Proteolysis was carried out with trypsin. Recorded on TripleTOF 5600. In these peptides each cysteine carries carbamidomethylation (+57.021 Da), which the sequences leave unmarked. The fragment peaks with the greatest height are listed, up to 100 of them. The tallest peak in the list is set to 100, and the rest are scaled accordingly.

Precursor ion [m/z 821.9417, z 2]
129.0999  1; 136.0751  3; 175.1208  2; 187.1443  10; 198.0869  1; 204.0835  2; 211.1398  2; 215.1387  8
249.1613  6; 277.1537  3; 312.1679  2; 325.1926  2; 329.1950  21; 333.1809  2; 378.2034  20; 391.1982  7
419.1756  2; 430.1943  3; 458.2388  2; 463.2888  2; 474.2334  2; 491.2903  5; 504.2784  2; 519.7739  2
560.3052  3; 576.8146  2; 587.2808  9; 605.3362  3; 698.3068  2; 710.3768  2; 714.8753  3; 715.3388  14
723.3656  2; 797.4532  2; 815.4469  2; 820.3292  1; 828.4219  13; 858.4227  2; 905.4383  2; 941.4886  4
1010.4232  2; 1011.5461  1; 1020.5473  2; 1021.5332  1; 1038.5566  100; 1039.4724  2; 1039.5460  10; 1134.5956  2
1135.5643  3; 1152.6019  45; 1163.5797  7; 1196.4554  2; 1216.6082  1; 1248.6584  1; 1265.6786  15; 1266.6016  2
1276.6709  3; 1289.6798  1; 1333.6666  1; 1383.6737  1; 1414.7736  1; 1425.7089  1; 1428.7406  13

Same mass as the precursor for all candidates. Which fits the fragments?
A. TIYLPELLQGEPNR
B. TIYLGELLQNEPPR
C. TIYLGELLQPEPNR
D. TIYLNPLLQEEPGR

Candidate D. Matched b and y ions: 9 for A, 9 for B, 9 for C and 18 for D.

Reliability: 0.99
Annotation:
ion	m/z
y_1	175.1208
y_3	329.1950
y_4	458.2388
y_5	587.2808
y_6	715.3388
y_7	828.4219
y_8	941.4886
y_9	1038.5566
y_9^2+	519.7739
y_10	1152.6019
y_10^2+	576.8146
y_11	1265.6786
y_12	1428.7406
y_12^2+	714.8753
b_2	215.1387
b_3	378.2034
b_4	491.2903
b_5	605.3362
y_3-NH3	312.1679
y_6-NH3	698.3068
y_9-H2O	1020.5473
y_9-NH3	1021.5332
y_10-H2O	1134.5956
y_10-NH3	1135.5643
y_11-NH3	1248.6584
b_7-H2O	797.4532
a_2	187.1443
a_4	463.2888
internal IY-CO	249.1613
internal IY	277.1537
internal YLN	391.1982
internal PLLQEE	710.3768
Y immonium	136.0751